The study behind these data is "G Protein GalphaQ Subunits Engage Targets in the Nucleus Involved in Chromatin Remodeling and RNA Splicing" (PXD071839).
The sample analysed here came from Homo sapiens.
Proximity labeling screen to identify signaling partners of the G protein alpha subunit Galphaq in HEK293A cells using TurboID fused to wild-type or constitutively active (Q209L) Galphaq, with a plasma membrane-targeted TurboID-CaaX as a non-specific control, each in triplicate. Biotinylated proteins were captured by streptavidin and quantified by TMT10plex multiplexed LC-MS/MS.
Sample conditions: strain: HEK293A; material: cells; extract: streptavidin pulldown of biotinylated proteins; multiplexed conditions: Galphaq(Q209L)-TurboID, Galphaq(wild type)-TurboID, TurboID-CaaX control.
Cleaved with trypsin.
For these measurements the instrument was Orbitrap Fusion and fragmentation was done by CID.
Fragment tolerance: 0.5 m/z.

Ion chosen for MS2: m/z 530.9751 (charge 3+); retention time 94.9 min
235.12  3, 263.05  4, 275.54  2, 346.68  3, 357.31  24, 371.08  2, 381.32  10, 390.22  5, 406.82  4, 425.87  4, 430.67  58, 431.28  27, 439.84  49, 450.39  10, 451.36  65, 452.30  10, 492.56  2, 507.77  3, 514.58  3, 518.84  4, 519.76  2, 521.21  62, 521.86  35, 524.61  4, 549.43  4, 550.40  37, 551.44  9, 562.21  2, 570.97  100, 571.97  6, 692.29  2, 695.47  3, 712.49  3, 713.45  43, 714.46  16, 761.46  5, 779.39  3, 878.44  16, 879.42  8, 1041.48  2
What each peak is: 357.31 is y3^2; 381.32 is b4-18^2; 390.22 is b4^2; 406.82 is y4^2; 430.67 is b5-18^2; 439.84 is b5^2; 450.39 is y5^2; 451.36 is y1; 452.30 is y1 isotope; 514.58 is y6^2; 521.21 is b6^2; 550.40 is y2; 551.44 is y2 isotope; 570.97 is b7^2; 692.29 is b3; 695.47 is y3-18; 713.45 is y3; 714.46 is y3 isotope; 761.46 is b4-18; 779.39 is b4; 878.44 is b5; 879.42 is b5 isotope; 1041.48 is b6
Best match: [+304.2071]-MQQSVYVK[+304.2071] [high]
Calculated monoisotopic mass: 1589.9096 Da; Precursor error: -3.9 ppm; Intensity explained: 83%; Backbone bonds with an ion: 6 of 7; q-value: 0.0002; Protein: Kinectin (KTN1, Q86UP2); Observed mass: 1589.903 Da; Order taken from the database: M1-Q2